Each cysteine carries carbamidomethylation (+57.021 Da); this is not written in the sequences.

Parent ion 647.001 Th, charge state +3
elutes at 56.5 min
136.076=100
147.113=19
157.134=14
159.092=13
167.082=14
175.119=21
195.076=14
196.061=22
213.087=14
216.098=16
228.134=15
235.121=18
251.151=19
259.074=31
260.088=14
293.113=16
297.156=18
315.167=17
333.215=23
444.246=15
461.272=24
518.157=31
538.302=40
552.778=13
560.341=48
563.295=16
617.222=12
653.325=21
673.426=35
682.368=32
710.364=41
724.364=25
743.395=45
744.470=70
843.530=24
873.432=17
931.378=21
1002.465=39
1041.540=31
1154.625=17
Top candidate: EM[Oxidation]SGDVKDAFVAIVQSVK - fairly high
PTMs: oxidation on M2; Intensity explained: 39%; Bond coverage: 7 of 17; Source protein: Annexin A6 (Anxa6, P14824); Protein positions: 581-598; Species: Mus musculus; Measured neutral mass: 1937.981 Da; Order not shown by the fragments: E1-F10, S16-V17
What each peak is: 147.113 y1+, 213.087 b2-CH4SO+, 259.074 b2-H2O+, 260.088 SGD internal, 315.167 KDA internal, 333.215 y3+, 444.246 y4-NH3+, 461.272 y4+, 518.157 b5-H2O+, 560.341 y5+, 617.222 b6-H2O+, 673.426 y6+, 744.470 y7+, 843.530 y8+, 931.378 b9-H2O+

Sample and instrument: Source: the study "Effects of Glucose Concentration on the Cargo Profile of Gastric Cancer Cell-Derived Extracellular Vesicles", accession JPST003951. Taxonomy: Mus musculus. Sample details: strain: GAN-KP gastric cancer cells; material: extracellular vesicles from conditioned medium. The protein sample was treated with trypsin for digestion. Which instrument? Q Exactive.